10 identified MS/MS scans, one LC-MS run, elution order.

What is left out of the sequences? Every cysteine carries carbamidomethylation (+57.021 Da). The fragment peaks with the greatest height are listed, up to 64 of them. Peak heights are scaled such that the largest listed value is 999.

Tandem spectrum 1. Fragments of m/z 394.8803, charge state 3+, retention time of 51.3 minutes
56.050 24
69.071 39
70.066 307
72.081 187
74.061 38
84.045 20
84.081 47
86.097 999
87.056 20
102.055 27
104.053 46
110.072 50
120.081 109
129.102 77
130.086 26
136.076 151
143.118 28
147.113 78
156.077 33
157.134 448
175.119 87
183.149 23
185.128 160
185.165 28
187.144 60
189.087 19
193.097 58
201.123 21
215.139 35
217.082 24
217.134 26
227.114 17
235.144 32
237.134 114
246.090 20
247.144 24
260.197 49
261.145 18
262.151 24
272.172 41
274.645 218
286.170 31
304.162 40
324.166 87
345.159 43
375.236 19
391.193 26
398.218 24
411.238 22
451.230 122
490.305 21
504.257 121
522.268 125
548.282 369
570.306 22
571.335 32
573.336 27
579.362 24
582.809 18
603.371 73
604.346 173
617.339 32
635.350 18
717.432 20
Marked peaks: y1 +R at 175.119, y2 +E at 304.162, y3 +F at 451.230, y4 +P at 548.282, y4(2+) at 274.645, b2 +VH at 237.134, b3 +S at 324.166, b5 +PT at 522.268, b6 +I at 635.350, b5-18 at 504.257, b6-18 at 617.339, internal TI-28 at 187.144, internal TI at 215.139, immonium P at 70.066, immonium V at 72.081, immonium T at 74.061, immonium E-18 at 84.045, immonium L/I at 86.097, immonium E at 102.055, immonium H at 110.072, immonium F at 120.081
Candidate: VHSPTIPFER, 99%
Calculated monoisotopic mass: 1181.6193 Da | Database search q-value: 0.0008

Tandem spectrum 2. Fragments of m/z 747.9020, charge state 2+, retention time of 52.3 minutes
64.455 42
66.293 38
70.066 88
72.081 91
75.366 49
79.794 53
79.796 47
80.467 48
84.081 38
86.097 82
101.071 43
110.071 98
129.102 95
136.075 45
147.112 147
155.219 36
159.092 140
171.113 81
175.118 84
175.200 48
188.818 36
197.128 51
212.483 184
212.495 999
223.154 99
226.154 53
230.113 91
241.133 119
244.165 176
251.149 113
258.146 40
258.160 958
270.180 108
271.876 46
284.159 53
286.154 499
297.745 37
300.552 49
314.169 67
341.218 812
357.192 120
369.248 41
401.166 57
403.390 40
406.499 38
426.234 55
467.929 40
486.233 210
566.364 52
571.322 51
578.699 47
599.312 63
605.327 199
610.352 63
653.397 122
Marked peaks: y1 +K at 147.112, y2 +P at 244.165, y3 +P at 341.218, y5 +PK at 566.364, y6 +S at 653.397, y11(2+) at 605.327, b2 +WV at 286.154, b3 +A at 357.192, b4 +E at 486.233, b5 +I at 599.312, y1-18 at 129.102, y2-18 at 226.154, a2 at 258.160, a5 at 571.322, internal VA at 171.113, internal AEI at 314.169, immonium P at 70.066, immonium V at 72.081, immonium K-17 at 84.081, immonium L/I at 86.097, immonium Q at 101.071, immonium W at 159.092
Candidate: WVAEIQDSPKPPK, 99%
Calculated monoisotopic mass: 1493.7878 Da | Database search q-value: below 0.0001

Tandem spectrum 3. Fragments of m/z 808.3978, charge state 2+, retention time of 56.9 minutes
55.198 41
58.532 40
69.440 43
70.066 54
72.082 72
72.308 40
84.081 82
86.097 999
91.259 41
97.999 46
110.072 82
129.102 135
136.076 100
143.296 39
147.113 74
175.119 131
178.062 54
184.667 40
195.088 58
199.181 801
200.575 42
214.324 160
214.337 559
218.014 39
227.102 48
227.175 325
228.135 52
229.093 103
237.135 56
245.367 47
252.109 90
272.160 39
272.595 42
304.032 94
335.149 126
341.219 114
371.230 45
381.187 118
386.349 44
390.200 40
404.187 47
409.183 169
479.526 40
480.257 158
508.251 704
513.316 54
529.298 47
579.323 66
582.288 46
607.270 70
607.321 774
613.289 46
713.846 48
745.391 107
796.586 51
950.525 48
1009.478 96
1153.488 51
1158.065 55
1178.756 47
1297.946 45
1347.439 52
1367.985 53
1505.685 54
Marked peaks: y1 +R at 175.119, y2 +C at 335.149, y8 at 1009.478, b4 at 409.183, b5 +V at 508.251, b6 +V at 607.321, a2 at 129.102, a4 at 381.187, a5 at 480.257, a6 at 579.323, internal HV at 237.135, immonium P at 70.066, immonium V at 72.082, immonium L/I at 86.097, immonium H at 110.072, immonium Y at 136.076
Candidate: VGDHVVPLYTAECR, 90%
Calculated monoisotopic mass: 1614.7824 Da | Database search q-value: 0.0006

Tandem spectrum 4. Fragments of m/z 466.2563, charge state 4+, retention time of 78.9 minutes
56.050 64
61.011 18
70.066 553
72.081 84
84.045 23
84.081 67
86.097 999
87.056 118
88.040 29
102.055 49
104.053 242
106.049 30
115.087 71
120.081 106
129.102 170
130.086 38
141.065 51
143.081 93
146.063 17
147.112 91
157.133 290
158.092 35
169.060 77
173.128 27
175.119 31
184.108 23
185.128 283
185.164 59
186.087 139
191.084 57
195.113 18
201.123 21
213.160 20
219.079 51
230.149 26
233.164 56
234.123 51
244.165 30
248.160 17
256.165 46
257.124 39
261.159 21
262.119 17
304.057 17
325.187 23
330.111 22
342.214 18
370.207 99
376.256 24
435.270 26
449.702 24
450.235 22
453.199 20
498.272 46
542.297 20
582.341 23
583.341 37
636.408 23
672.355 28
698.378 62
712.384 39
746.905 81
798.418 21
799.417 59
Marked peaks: y1 +K at 147.112, y3 +TK at 376.256, y5 +FL at 636.408, y11(2+) at 698.378, y12(2+) +P at 746.905, y12(3+) at 498.272, b2 +LA at 185.128, b3 +A at 256.165, b4 +N at 370.207, y1-18 at 129.102, y1-17 at 130.086, b5-17 at 450.235, a2 at 157.133, a4 at 342.214, internal AA-28 at 115.087, internal AA at 143.081, internal AN-28 at 158.092, internal AN at 186.087, internal PP at 195.113, internal TK at 230.149, internal FL-28 at 233.164, internal AAN at 257.124, internal FL at 261.159, internal PPEE at 453.199, immonium P at 70.066, immonium E-18 at 84.045, immonium K-17 at 84.081, immonium L/I at 86.097, immonium N at 87.056, immonium E at 102.055, immonium F at 120.081
Candidate: LAANPPEEFKEFLTKK, 90%
Calculated monoisotopic mass: 1860.9985 Da | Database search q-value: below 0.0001

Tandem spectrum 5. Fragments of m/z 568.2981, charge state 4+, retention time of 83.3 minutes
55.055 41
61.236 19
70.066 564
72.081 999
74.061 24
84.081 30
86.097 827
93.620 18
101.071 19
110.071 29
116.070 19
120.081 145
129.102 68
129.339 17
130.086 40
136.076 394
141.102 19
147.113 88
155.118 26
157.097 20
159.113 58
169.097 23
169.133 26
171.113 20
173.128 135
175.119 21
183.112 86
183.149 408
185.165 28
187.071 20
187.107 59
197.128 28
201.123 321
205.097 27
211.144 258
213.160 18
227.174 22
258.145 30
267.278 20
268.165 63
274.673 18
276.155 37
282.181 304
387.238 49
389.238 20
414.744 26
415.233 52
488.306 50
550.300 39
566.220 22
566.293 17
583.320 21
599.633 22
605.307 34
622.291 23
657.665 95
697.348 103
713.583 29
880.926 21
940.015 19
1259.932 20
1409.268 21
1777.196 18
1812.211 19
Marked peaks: y1 +K at 147.113, y1(2+) at 74.061, y2 +E at 276.155, y3 +I at 389.238, y4 +V at 488.306, y7(2+) +PKD at 414.744, y10(2+) +HDE at 605.307, y12(2+) +PS at 697.348, y15(2+) +GFY at 880.926, y17(3+) +PL at 657.665, b2 +LS at 201.123, y1-18 at 129.102, y1-17 at 130.086, y2-18 at 258.145, b2-18 at 183.112, b3-18 at 282.181, a2 at 173.128, internal SV-28 at 159.113, internal SV-18 at 169.097, internal VP-28 at 169.133, internal LG at 171.113, internal PL-28 at 183.149, internal VI-28 at 185.165, internal SV at 187.107, internal VP at 197.128, internal GF at 205.097, internal PL at 211.144, internal VI at 213.160, internal PLG at 268.165, internal PLGF at 415.233, internal PSHDE at 566.220, immonium P at 70.066, immonium V at 72.081, immonium K-17 at 84.081, immonium L/I at 86.097, immonium H at 110.071, immonium F at 120.081, immonium Y at 136.076
Candidate: LSVPLGFYPSHDEPKDVIEK, 99%
Calculated monoisotopic mass: 2269.1630 Da | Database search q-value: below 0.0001

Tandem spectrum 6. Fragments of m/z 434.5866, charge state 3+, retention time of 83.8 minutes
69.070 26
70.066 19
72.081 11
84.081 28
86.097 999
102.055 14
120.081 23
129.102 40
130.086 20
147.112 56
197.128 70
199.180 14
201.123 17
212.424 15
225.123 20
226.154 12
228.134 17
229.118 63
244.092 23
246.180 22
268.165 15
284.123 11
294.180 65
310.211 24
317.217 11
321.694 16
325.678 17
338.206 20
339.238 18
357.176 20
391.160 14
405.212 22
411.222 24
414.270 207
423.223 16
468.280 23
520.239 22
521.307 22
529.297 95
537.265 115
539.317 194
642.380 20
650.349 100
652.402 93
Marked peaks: y1 +K at 147.112, y2 +F at 294.180, y3 +E at 423.223, y4 +N at 537.265, y5 +L at 650.349, y5(2+) at 325.678, b2 +KP at 226.154, b3 +I at 339.238, b4 +E at 468.280, b5 +A at 539.317, b6 +I at 652.402, y1-18 at 129.102, y1-17 at 130.086, y3-18 at 405.212, y4-17 at 520.239, b5-18 at 521.307, internal LN at 228.134, internal NE at 244.092, internal LNE at 357.176, internal NEF at 391.160, internal PIEA at 411.222, immonium P at 70.066, immonium K-17 at 84.081, immonium L/I at 86.097, immonium E at 102.055, immonium F at 120.081
Candidate: KPIEAILNEFK, 99%
Calculated monoisotopic mass: 1300.7391 Da | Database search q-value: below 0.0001

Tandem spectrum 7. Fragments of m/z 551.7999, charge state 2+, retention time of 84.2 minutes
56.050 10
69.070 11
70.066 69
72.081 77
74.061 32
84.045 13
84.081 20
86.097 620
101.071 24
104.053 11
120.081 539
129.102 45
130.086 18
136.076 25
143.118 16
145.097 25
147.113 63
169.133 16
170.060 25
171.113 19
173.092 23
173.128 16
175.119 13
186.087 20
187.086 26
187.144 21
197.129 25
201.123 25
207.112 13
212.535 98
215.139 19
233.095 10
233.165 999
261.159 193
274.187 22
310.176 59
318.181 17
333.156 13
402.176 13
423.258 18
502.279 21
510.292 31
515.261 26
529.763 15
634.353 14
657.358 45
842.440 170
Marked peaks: y1 +K at 147.113, y2 +Y at 310.176, y3 +I at 423.258, y4 +S at 510.292, y5 +F at 657.358, y7 +GQ at 842.440, b2 +FI at 261.159, b3 +G at 318.181, y1-18 at 129.102, y1-17 at 130.086, a2 at 233.165, internal IG-28 at 143.118, internal IG at 171.113, internal SI-28 at 173.128, internal GQ at 186.087, internal SI at 201.123, internal GQF at 333.156, immonium Q-17 at 84.045, immonium K-17 at 84.081, immonium L/I at 86.097, immonium Q at 101.071, immonium F at 120.081, immonium Y at 136.076
Candidate: FIGQFSIYK, 99%
Calculated monoisotopic mass: 1101.5859 Da | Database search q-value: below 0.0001

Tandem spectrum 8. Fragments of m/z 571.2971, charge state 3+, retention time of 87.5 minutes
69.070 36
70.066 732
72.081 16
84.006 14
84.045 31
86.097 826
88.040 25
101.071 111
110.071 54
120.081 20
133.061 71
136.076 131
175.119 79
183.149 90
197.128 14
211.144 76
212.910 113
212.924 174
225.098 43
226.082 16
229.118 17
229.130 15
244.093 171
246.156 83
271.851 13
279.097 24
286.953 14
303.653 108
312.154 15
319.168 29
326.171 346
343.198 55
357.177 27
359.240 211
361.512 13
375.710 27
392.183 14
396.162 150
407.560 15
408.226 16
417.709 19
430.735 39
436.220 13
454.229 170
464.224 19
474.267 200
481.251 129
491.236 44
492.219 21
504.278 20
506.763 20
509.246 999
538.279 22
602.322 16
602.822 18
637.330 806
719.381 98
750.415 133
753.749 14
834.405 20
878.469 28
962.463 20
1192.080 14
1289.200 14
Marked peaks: y1 +R at 175.119, y2 +A at 246.156, y3 +I at 359.240, y4 +D at 474.267, y5 +Y at 637.330, y5(2+) at 319.168, y6 +I at 750.415, y6(2+) at 375.710, y7 +Q at 878.469, y10(2+) +PLD at 602.322, b2 +HS at 225.098, b4 +GN at 396.162, b5 +I at 509.246, b6(2+) +P at 303.653, b7 +L at 719.381, b8 +D at 834.405, b8(2+) at 417.709, b9 +Q at 962.463, b10(2+) +I at 538.279, y2-17 at 229.130, y7-18(2+) at 430.735, b5-18 at 491.236, b5-17 at 492.219, a5 at 481.251, internal IP-28 at 183.149, internal IP at 211.144, internal LD at 229.118, internal DQ at 244.093, internal YD at 279.097, internal PLD at 326.171, internal LDQ at 357.177, internal IYD at 392.183, internal PLDQ at 454.229, immonium P at 70.066, immonium Q-17 at 84.045, immonium L/I at 86.097, immonium D at 88.040, immonium Q at 101.071, immonium H at 110.071, immonium Y at 136.076, y10(2+) iso1 at 602.822
Candidate: HSGNIPLDQIYDIAR, 99%
Calculated monoisotopic mass: 1710.8689 Da | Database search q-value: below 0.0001

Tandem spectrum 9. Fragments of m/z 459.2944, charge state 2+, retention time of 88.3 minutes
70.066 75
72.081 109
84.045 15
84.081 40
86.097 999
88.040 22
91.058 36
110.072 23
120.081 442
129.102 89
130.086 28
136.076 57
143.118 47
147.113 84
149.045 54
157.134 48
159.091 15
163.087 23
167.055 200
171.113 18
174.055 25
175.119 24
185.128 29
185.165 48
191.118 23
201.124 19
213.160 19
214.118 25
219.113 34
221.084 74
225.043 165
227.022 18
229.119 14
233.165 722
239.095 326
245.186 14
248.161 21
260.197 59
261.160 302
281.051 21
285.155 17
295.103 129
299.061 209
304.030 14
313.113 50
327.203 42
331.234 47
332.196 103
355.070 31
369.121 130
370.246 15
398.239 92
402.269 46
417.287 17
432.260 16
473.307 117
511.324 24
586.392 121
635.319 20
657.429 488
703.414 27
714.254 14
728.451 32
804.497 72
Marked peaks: y1 +K at 147.113, y2 +L at 260.197, y3 +A at 331.234, y4 +A at 402.269, y5 +A at 473.307, y6 +I at 586.392, y7 +A at 657.429, y8 +F at 804.497, b2 +LF at 261.160, b3 +A at 332.196, y1-18 at 129.102, y1-17 at 130.086, a2 at 233.165, internal AI-28 at 157.134, internal AI at 185.128, internal FA-28 at 191.118, internal AAA at 214.118, internal FA at 219.113, internal AIAA at 327.203, immonium K-17 at 84.081, immonium L/I at 86.097, immonium F at 120.081
Candidate: LFAIAAALK, 99%
Calculated monoisotopic mass: 916.5746 Da | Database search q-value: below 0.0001

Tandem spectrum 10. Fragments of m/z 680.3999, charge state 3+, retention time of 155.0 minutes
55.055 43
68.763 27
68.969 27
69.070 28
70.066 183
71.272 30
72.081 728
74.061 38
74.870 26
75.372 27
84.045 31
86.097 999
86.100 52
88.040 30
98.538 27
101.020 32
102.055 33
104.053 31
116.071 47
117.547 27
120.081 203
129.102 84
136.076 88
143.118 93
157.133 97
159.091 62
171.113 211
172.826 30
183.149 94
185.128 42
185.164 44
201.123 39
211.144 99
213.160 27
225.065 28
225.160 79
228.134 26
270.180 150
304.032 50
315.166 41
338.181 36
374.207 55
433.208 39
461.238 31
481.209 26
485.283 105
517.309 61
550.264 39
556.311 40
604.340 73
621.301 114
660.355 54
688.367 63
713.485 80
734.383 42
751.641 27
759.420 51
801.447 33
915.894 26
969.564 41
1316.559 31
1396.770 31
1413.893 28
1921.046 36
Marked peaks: y1(2+) +K at 74.061, y6 at 660.355, y7 +V at 759.420, y9 +PL at 969.564, y9(2+) at 485.283, b2 +GL at 171.113, b3 +V at 270.180, y1-18 at 129.102, a2 at 143.118, internal AL-28 at 157.133, internal PI-28 at 183.149, internal AL at 185.128, internal LV-28 at 185.164, internal SI at 201.123, internal PI at 211.144, internal LV at 213.160, internal IN at 228.134, internal SIN at 315.166, internal PIY at 374.207, internal PIYS at 461.238, internal PIYSIN at 688.367, immonium P at 70.066, immonium V at 72.081, immonium E-18 at 84.045, immonium L/I at 86.097, immonium E at 102.055, immonium Y at 136.076
Candidate: GLVPIYSINIPLVEAALEK, 90%
Calculated monoisotopic mass: 2038.1714 Da | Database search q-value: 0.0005

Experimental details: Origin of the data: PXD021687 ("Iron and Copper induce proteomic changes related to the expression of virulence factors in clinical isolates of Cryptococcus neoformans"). The sample originates from Cryptococcus neoformans VNI. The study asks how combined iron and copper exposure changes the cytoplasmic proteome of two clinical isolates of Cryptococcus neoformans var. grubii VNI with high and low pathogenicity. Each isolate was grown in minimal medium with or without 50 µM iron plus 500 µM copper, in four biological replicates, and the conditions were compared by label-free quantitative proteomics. Cells were broken by bead beating in lysis buffer and the cytoplasmic extract was cleaned on a concentrator gel. Proteins were reduced, alkylated and digested in-gel with trypsin. Label-free nanoLC-MS/MS was run on an EASY-nLC1000 with a Q Exactive HF. Digestion enzyme: trypsin. Acquired on Q Exactive HF.